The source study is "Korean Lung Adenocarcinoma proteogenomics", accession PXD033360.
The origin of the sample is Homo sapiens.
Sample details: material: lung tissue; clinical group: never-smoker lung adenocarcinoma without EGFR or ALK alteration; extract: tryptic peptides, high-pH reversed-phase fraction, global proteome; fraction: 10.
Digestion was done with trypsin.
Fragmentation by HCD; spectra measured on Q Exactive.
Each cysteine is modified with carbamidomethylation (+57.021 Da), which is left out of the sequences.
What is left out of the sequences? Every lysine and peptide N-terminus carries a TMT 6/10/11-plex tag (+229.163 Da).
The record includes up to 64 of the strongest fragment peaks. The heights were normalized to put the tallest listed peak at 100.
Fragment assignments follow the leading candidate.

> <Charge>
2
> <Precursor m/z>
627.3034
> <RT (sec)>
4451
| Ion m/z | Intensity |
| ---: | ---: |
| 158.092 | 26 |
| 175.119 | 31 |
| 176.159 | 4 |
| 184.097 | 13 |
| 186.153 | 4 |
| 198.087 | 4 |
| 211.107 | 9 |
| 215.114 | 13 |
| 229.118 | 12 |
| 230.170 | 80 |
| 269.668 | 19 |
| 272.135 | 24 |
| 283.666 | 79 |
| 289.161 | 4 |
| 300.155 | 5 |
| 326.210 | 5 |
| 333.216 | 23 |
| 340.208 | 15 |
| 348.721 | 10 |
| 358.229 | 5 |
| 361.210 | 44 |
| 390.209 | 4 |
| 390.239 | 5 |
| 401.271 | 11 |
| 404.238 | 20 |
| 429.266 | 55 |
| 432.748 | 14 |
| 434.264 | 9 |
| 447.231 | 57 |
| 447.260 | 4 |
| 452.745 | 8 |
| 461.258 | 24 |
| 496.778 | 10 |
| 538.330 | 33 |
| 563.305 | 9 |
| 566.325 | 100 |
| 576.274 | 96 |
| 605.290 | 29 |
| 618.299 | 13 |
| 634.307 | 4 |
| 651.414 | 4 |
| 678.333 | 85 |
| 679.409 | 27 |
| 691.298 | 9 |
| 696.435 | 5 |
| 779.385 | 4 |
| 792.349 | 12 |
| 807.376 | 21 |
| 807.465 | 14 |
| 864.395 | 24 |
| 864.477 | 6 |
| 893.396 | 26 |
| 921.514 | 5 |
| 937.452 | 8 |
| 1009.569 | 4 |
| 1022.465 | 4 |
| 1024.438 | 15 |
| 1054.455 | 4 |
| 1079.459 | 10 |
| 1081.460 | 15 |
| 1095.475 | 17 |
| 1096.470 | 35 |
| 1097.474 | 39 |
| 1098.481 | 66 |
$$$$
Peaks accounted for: 175.119 y1, 289.161 y3, 390.209 y4, 447.231 y5, 576.274 y6, 691.298 y7, 792.349 y8, 893.396 y9, 361.210 b1, 563.305 b3, 678.333 b4, 807.376 b5, 864.395 b6, 1022.465 b8, 158.092 y1-NH3, 215.114 y2-NH3, 272.135 y3-NH3, 333.216 a1, 434.264 a2, 779.385 a5, 618.299 prec-H2O²⁺, 230.170 cleaved tag
Candidate: MTTDEGTGGR, confident, 99%
Elemental formula: C46[13C]4H85N14[15N]O20S | Protein: Procollagen C-endopeptidase enhancer 1 (PCOLCE, Q15113) | Location: 131-140 | Species: Homo sapiens | Neutral mass: 1252.592 Da | Residues whose order the peaks leave open: none